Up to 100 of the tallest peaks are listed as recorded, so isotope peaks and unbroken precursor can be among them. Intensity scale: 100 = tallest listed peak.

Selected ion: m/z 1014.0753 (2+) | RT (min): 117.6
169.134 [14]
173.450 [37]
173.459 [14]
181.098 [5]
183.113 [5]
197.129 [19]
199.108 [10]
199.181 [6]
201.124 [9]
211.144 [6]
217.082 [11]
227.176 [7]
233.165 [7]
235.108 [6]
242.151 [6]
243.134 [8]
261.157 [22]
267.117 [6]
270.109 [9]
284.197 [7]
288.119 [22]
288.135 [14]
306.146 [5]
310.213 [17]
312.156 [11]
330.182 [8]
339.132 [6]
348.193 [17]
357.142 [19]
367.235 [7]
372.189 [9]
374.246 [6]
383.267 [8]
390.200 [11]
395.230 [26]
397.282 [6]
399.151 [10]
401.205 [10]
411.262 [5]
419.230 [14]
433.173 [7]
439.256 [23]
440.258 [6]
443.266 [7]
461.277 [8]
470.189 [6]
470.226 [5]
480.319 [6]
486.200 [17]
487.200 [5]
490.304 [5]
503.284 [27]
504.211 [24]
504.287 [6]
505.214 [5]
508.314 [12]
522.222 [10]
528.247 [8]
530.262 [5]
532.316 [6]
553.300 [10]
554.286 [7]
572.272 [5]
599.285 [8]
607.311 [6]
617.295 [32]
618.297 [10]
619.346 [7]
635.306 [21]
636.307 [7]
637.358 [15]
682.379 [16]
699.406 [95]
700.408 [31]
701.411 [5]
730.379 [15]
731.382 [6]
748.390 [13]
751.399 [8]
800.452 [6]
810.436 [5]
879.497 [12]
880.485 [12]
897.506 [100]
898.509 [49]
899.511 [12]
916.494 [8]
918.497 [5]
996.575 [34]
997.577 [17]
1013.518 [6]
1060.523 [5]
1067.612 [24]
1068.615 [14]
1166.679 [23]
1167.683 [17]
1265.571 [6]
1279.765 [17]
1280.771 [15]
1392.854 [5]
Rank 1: ISEASFIIVAVPTPVLENK
P(correct): 0.99
Modified residues: none | Chemical formula: C94H155N21O28 | Precursor mass error: +0.5 ppm | Cleavages seen: 13 of 18 | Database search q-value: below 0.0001 | Source protein: Nucleotide sugar dehydrogenase (wbtE, D5RFH2) | Measured neutral mass: 2026.136 Da | Order taken from the database: I1-S2, E3-A4, S5-F6, P14-V15, N18-K19
Fragment matches: 897.506 (y8) | 699.406 (y6) | 898.509 (y8 M+1) | 996.575 (y9) | 617.295 (b6-18) | 700.408 (y6 M+1) | 503.284 (y4) | 395.230 (internal-VPTP) | 1067.612 (y10) | 1166.679 (y11) | 439.256 (internal-PVLE) | 288.119 (internal-SEA) | 261.157 (y2) | 635.306 (b6) | 197.129 (internal-VP) | 1279.765 (y12) | 1167.683 (y11 M+1) | 997.577 (y9 M+1) | 310.213 (internal-PVL) | 348.193 (internal-SFI) | 682.379 (y6-17) | 637.358 (internal-PTPVLE) | 1280.771 (y12 M+1) | 730.379 (b7-18) | 169.134 (internal-VP-28) | 288.135 (internal-ASF-18) | 1068.615 (y10 M+1) | 419.230 (internal-ASFI) | 748.390 (b7) | 508.314 (internal-PTPVL) | 899.511 (y8 M+2) | 880.485 (y8-17) | 879.497 (y8-18) | 390.200 (y3) | 217.082 (internal-SE) | 312.156 (b3-18) | 199.108 (internal-PT) | 618.297 (b6-18 M+1) | 401.205 (b4) | 553.300 (internal-PVLEN) | 201.124 (b2) | 270.109 (internal-SEA-18) | 372.189 (y3-18) | 461.277 (internal-SFII) | 330.182 (internal-SFI-18) | 383.267 (internal-IVAV) | 243.134 (internal-LE) | 367.235 (internal-VAVP) | 284.197 (internal-IVA) | 227.176 (internal-II) | 636.307 (b6 M+1) | 800.452 (y7) | 199.181 (internal-II-28) | 607.311 (a6) | 440.258 (internal-PVLE M+1) | 504.287 (y4 M+1) | 397.282 (internal-IIVA) | 731.382 (b7-18 M+1) | 235.108 (internal-SF) | 374.246 (internal-FII) | 1392.854 (y13) | 470.226 (b5-18) | 181.098 (internal-PT-18) | 306.146 (internal-ASF) | 411.262 (internal-TPVL) | 183.113 (b2-18) | 701.411 (y6 M+2)

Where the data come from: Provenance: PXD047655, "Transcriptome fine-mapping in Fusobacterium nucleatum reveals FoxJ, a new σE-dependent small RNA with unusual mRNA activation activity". The specimen is from Fusobacterium nucleatum subsp. nucleatum ATCC 23726. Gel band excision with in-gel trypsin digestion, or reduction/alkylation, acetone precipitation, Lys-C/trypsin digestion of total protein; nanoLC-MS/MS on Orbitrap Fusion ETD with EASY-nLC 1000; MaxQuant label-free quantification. The sample: strain: ATCC 23726; material: cells; genome: NZ_CP028109.1. Proteins were subjected to digestion with trypsin. Precursors were fragmented using HCD; instrument: Orbitrap Fusion.